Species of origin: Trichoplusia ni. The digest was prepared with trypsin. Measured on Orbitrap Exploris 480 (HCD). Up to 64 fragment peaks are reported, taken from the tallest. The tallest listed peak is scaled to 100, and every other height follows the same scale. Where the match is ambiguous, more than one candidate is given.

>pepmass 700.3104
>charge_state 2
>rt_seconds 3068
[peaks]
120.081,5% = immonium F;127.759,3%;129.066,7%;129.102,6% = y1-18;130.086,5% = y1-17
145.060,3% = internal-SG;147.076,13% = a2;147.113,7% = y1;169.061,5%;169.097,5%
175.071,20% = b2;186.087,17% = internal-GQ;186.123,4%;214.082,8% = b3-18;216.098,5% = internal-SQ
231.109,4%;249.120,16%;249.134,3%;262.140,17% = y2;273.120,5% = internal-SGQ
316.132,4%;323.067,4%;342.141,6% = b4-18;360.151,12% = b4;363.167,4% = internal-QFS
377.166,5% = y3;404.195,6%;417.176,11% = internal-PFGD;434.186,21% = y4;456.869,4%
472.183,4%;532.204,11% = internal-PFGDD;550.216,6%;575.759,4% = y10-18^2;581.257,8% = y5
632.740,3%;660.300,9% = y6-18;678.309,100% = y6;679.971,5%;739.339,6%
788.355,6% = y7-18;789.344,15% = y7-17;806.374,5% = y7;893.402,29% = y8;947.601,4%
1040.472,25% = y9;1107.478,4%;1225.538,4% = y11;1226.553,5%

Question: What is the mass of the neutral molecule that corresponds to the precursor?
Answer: The expression (m/z − 1.00728) × 2 evaluates to 1398.606 Da.

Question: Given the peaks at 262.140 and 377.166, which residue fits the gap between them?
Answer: With a residue mass of 115.027, aspartate (D) matches the gap of 115.026.

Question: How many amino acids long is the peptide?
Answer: 13 residues.

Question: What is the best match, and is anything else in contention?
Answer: SSGQFSQPFGDDK, probability 99%

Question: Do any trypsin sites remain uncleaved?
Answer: The peptide contains none.

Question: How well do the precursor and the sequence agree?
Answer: m/z (calc) = 700.3099; error = +0.8 ppm.

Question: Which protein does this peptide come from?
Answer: Transcription initiation factor TFIID subunit 4 isoform X1 (LOC113504292, A0A7E5WNR5), residues 627 to 639.

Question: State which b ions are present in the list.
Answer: b2 and b4.